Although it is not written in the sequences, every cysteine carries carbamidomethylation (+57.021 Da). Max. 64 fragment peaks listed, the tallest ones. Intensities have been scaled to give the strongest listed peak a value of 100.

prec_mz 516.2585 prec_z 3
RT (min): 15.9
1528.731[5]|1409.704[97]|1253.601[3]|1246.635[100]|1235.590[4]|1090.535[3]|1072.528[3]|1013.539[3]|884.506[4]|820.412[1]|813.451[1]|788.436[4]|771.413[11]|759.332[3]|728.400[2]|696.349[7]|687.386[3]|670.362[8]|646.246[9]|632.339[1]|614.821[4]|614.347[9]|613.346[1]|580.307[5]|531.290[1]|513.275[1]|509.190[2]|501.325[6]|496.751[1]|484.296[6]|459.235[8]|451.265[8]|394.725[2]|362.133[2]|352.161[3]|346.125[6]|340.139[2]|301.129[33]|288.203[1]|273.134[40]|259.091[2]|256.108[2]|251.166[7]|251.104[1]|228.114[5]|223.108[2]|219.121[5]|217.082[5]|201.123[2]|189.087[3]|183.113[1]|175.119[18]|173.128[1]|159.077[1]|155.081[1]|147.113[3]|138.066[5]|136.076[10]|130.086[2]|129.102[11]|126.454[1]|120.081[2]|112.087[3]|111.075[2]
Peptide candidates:
1. HYSEELTGEGIRR (high)
Elemental formula: C65H103N21O23; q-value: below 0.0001; Protein: NADP-dependent oxidoreductase domain-containing protein (SMACR_02410, A0A8S8ZJG0); Species: Sordaria macrospora; Neutral mass: 1545.754 Da; Order not fixed by the main ion series: G8-E9, G10-R12
Ion assignments: 175.119 = y1+ +R | 501.325 = y4+ +GIR | 251.166 = y4++ | 687.386 = y6+ +GE | 788.436 = y7+ +T | 394.725 = y7++ | 451.265 = y8++ +L | 580.307 = y10++ +EE | 1246.635 = y11+ +S | 1409.704 = y12+ +Y | 301.129 = b2+ +HY | 646.246 = b5+ +SEE | 759.332 = b6+ +L | 484.296 = y4-NH3+ | 613.346 = y5-NH3+ | 670.362 = y6-NH3+ | 771.413 = y7-NH3+ | 1013.539 = y9-NH3+ | 614.821 = y11-H2O++ | 696.349 = y12-H2O++ | 273.134 = a2+ | 159.077 = int. TG | 189.087 = int. SE-CO | 217.082 = int. SE | 223.108 = int. YS-CO | 251.104 = int. YS | 259.091 = int. EE | 346.125 = int. SEE | 509.190 = int. YSEE | 112.087 = R-NH3 immonium | 136.076 = Y immonium

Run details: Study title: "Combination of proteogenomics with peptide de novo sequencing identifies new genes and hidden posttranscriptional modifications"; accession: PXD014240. Source organism: Sordaria macrospora. Enzyme used for proteolysis: trypsin.